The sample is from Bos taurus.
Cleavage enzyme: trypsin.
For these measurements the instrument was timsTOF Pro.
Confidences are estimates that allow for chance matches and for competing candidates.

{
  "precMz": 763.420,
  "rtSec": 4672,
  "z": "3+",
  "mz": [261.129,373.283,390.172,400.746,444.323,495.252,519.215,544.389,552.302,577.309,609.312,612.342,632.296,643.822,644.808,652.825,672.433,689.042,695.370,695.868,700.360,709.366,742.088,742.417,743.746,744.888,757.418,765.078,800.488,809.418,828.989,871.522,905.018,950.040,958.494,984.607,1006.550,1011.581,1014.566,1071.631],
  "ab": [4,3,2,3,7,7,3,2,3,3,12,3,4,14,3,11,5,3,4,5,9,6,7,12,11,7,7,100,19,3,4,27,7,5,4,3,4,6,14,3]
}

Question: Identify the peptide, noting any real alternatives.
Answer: M[+15.9949]LEELKTQLDSLAQEVALLK
Certainty: confident, 99%

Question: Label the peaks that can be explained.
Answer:
- b_2+, 261.129
- y_3+, 373.283
- b_3+, 390.172
- y_7++, 400.746
- y_4+, 444.323
- b_8++, 495.252
- b_4+, 519.215
- b_10++, 609.312
- b_5+, 632.296
- b_11-H2O++, 643.822
- b_11++, 652.825
- y_6+, 672.433
- b_12-H2O++, 700.360
- b_12++, 709.366
- prec-CH4SO+++, 742.088
- prec-CH4SO+++ isotope, 742.417
- b_13++, 744.888
- prec-H2O+++, 757.418
- y_7+, 800.488
- y_15++, 828.989
- y_8+, 871.522
- y_17++, 950.040
- b_17++, 958.494
- y_9+, 984.607
- y_18++, 1014.566
- y_10+, 1071.631

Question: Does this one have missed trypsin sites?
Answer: 1; cleavage was missed after K6.